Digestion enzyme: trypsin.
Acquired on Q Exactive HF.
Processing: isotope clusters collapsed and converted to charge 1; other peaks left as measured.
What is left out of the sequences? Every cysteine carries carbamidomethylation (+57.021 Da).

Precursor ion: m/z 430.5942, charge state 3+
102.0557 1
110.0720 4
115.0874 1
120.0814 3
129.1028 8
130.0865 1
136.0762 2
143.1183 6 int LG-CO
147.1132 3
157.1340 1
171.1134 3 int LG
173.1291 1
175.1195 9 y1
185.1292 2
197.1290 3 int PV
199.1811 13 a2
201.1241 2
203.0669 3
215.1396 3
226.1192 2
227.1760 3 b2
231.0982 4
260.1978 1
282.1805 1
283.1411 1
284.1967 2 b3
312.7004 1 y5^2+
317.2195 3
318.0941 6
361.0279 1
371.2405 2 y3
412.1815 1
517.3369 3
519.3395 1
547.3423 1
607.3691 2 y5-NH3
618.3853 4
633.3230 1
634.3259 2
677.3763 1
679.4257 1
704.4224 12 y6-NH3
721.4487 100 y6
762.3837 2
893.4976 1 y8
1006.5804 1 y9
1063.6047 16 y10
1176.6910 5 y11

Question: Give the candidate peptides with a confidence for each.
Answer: ILGIGDPPRPVR, almost certain, 99%

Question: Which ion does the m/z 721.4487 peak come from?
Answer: The peak at m/z 721.4487 is assigned to y6, which represents the last 6 residues (PPRPVR), charge 1+.

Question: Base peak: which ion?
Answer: m/z 721.4487: y6, the last 6 residues (PPRPVR), charge 1+.